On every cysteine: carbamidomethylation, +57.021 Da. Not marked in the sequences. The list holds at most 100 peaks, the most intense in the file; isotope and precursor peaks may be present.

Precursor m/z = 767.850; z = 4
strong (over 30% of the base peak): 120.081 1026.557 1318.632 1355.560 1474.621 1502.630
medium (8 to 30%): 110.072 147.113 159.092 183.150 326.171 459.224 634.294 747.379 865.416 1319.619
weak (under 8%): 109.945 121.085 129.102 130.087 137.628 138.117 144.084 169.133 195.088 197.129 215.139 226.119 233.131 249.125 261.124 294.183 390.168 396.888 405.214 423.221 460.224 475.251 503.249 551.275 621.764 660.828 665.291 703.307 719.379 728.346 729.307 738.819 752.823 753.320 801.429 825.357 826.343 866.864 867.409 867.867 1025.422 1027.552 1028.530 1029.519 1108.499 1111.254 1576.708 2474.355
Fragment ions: y(1) 147.11; y(2) 294.18; y(3) 423.22; y(4) 551.28; y(8) 1108.50; y(10) 1318.63; b(2) 195.09; b(6) 728.35; b(7) 865.42; b(8) 1025.42; b(11) 1355.56; b(12) 1502.63; b(13)++ 825.36; y(1)-H2O 129.10; y(1)-NH3 130.09; y(3)-H2O 405.21; b(14)-H2O++ 866.86; int. TF 249.13; int. PLD 326.17; imm H 110.07; imm F 120.08; imm W 159.09; imm F iso1 121.09
Interpretation: HGVTFWHCSENFFTPLDQWQQEFK
Match confidence: 0.99
Mods: only the fixed ones
Explained intensity: 56%
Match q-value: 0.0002
From protein: Dynein heavy chain at 16F (Dhc16F, Q9VWZ3)
Taxon: Drosophila melanogaster
Stretches of unproven order: H1-G2, V3-W6, S9-N11, P15-L16, D17-Q20

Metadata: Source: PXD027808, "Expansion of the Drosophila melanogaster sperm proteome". Sample organism: Drosophila melanogaster. Sample conditions: strain: w1118; material: sperm from seminal vesicles; time: 7 days old; medium: cornmeal medium. The digesting enzyme was trypsin. What were the spectra measured on? Q Exactive.